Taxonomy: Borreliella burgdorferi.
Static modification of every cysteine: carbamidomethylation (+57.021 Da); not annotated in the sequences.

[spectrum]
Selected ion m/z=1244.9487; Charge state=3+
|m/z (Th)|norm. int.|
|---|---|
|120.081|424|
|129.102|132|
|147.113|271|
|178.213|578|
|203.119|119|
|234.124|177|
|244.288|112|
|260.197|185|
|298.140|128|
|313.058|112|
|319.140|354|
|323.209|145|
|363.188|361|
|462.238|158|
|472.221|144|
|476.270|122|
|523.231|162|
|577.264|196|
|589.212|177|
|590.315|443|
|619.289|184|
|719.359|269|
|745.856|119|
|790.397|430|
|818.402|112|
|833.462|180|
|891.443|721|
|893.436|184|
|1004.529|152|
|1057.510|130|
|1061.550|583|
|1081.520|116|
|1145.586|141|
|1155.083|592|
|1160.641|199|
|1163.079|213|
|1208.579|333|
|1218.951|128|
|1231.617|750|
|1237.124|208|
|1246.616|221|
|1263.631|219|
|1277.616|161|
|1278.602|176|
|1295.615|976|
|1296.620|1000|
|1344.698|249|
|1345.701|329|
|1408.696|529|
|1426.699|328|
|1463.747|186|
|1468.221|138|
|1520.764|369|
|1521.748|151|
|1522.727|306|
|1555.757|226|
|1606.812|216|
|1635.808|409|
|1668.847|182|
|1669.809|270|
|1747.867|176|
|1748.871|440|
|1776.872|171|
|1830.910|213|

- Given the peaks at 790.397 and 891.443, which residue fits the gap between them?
  A difference of 101.046 is observed; it matches threonine (T), residue mass 101.048.

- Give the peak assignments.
  147.11,y1 +K
363.19,y3 +SE
476.27,y4 +L
590.32,y5 +N
719.36,y6 +E
790.40,y7 +A
891.44,y8 +T
1004.53,y9 +L
1061.55,y10 +G
1295.62,y12 +SM[Oxidation]
1408.70,y13 +I
1555.76,y14 +F
1669.81,y15 +N
319.14,b3 +FGN
523.23,b5 +FG
1208.58,b11
1522.73,b14 +KDA
1635.81,b15 +L
818.40,b15++
1748.87,b16 +I
1163.08,b21++
129.10,y1-H2O
1231.62,y12-CH4SO
1277.62,y12-H2O
1278.60,y12-NH3
1344.70,y13-CH4SO
619.29,b6-NH3
462.24,internal SLNF
120.08,Imm-F
1296.62,y12 13C
1345.70,y13-CH4SO 13C

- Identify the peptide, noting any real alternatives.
  FGNFGIEDSIQKDALIDSLNFISM[Oxidation]GLTAENLSEK
Estimated confidence: secure, 99%

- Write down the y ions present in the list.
  y1, y3, y4, y5, y6, y7, y8, y9, y10, y12, y13, y14 and y15.